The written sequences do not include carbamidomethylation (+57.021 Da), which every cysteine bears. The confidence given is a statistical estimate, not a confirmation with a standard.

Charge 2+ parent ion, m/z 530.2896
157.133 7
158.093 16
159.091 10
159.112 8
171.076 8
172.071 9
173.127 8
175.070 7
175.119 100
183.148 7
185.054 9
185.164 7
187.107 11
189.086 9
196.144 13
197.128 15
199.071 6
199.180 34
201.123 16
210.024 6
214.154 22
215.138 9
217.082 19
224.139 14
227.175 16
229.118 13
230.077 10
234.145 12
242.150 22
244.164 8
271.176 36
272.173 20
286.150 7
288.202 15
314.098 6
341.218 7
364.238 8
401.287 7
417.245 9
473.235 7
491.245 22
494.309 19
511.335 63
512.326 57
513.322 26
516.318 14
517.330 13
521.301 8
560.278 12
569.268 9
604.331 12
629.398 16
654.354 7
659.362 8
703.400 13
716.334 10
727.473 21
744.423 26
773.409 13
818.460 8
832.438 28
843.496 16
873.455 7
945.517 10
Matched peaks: 158.093 -> y1-NH3 | 175.119 -> y1 | 189.086 -> a2 | 199.071 -> b2-H2O | 217.082 -> b2 | 286.150 -> y2-H2O | 417.245 -> y3 | 516.318 -> y4 | 629.398 -> y5 | 744.423 -> y6 | 843.496 -> y7
Plausible peptides:
* TDVDIVIER: 99%
Modified residues: none
Monoisotopic mass: 1058.5608 Da
Explained intensity: 24%
Bonds covered: 6 of 8
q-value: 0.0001
Precursor neutral mass: 1058.565 Da

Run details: Sample: Nicotiana benthamiana. The proteins had been digested by trypsin. The measurements used Q Exactive as the mass spectrometer and HCD for fragmentation.